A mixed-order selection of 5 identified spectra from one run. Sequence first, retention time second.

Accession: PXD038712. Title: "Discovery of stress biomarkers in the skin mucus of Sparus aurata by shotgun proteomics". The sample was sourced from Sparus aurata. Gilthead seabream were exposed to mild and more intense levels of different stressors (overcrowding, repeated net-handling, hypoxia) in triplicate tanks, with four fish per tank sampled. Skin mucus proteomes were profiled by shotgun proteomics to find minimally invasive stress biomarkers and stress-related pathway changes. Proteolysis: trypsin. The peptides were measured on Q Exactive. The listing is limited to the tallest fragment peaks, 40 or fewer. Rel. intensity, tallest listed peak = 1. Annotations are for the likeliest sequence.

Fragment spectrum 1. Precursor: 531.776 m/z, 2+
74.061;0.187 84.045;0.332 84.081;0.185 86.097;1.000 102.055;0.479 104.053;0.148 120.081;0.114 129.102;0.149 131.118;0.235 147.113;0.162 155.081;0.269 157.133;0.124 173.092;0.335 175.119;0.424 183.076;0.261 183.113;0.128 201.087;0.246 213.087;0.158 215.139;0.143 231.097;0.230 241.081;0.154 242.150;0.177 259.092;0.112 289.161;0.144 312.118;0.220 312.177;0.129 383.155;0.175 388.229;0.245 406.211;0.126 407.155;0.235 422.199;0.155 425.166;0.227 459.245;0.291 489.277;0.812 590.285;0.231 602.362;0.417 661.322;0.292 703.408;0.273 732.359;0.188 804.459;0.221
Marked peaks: imm. L/I (86.10) | y4 (489.28) | a1 (102.06) | y1 (175.12) | y5 (602.36) | imm. E-H2O (84.05) | y6 (703.41) | y3 (388.23) | a2 (231.10) | y7 (804.46) | imm. T (74.06) | b2-H2O (241.08) | y2 (289.16) | internal TL (215.14) | b2 (259.09)
Assignment: EETTLTVNR
Conf.: secure, 99%
Apparently also in the isolation window: EAEAAMFHR (2+, m/z 531.25): b2 (201.09) | y2 (312.18) | y3 (459.25) | y4 (590.29) | y5 (661.32) | y6 (732.36)
Retention time: 25.9 min

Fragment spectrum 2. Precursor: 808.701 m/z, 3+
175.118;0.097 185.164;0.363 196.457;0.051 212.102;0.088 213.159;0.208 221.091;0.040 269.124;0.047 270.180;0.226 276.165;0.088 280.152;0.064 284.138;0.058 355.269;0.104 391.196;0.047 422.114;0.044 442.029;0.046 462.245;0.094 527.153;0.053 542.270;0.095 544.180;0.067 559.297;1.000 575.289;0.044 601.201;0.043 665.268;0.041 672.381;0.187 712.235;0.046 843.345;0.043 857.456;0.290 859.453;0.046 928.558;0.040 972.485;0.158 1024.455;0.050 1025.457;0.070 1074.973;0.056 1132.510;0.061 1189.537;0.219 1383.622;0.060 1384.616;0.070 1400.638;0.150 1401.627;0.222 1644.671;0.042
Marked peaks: y4 (559.30) | a2 (185.16) | y7 (857.46) | b3 (270.18) | y10 (1189.54) | b2 (213.16) | y5 (672.38) | y8 (972.49) | y12 (1400.64) | y1 (175.12) | y4-NH3 (542.27) | y3 (462.25) | y2 (276.17) | internal PN (212.10) | internal PNGC(cam)D (544.18) | y4++ (280.15) | y9 (1132.51) | internal PW (284.14) | b9 (1024.46) | internal PNG (269.12) | internal GIGY (391.20) | internal NC(cam)M(ox) (422.11) | internal PNGC(cam)DG (601.20) | internal GY (221.09)
Assignment: IVGIGYNC(cam)M(ox)PNGC(cam)DGQLPWTR
Conf.: secure, 99%
Retention time: 111.2 min

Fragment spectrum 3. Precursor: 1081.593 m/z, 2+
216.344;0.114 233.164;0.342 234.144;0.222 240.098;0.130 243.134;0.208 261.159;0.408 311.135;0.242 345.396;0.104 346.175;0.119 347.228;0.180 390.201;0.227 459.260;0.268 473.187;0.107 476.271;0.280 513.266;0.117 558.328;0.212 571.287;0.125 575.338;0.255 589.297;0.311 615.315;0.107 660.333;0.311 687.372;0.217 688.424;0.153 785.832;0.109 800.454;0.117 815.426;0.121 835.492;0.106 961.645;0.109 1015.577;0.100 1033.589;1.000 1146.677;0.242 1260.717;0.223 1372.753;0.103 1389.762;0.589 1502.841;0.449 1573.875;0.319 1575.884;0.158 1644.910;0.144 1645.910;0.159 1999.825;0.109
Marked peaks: y9 (1033.59) | y12 (1389.76) | y13 (1502.84) | b2 (261.16) | a2 (233.16) | y14 (1573.88) | b5 (589.30) | b6 (660.33) | y4 (476.27) | internal LPTF (459.26) | y5 (575.34) | y10 (1146.68) | b3 (390.20) | y11 (1260.72) | y2 (234.14) | internal PTFLVE (687.37) | internal PTFLV (558.33) | internal LE (243.13) | y3 (347.23) | y15 isotope (1645.91) | y6 (688.42) | y15 (1644.91) | b5-H2O (571.29) | internal PTF (346.18) | y7 (835.49) | y9-H2O (1015.58)
Assignment: FLEQAAIENLPTFLVELSK
Conf.: secure, 99%
Retention time: 147.7 min

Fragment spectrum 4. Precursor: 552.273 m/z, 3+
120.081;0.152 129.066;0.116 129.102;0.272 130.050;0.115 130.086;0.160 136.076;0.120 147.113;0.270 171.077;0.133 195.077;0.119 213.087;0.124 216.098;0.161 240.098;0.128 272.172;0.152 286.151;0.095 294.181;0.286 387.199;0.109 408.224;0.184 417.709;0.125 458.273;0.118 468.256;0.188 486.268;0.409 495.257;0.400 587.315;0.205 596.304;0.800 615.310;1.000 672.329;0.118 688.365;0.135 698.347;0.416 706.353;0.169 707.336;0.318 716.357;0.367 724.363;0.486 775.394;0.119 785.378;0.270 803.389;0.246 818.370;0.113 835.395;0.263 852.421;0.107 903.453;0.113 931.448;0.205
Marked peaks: b5 (615.31) | y5 (596.30) | y6 (724.36) | b6-H2O (698.35) | b4 (486.27) | y4 (495.26) | b6 (716.36) | y6-NH3 (707.34) | y2 (294.18) | y1-H2O (129.10) | b7-H2O (785.38) | y1 (147.11) | y7-NH3 (835.40) | b7 (803.39) | a5 (587.32) | b8 (931.45) | b4-H2O (468.26) | y3 (408.22) | y6-H2O (706.35) | internal SQ (216.10) | y1-NH3 (130.09) | imm. F (120.08) | a6 (688.37) | y7-H2O++ (417.71) | a7 (775.39) | a4 (458.27) | a8 (903.45) | b3 (387.20) | y7 (852.42) | b2 (286.15)
Assignment: ERTVETSQQTSNFK
Conf.: secure, 99%
Retention time: 19.8 min

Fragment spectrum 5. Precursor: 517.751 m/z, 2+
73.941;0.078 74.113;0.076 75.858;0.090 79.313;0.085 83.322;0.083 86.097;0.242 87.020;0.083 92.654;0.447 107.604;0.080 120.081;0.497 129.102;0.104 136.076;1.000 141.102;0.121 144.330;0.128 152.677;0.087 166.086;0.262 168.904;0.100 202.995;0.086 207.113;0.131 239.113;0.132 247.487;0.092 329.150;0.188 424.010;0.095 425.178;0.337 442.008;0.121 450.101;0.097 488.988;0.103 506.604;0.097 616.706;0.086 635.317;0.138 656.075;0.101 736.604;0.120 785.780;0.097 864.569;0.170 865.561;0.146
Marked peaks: imm. Y (136.08) | imm. F (120.08) | b4 (425.18) | y1 (166.09) | imm. L/I (86.10) | y2 (329.15) | b6 (635.32) | b2 (239.11)
Assignment: THADPIAYF
Conf.: secure, 99%
Retention time: 82.1 min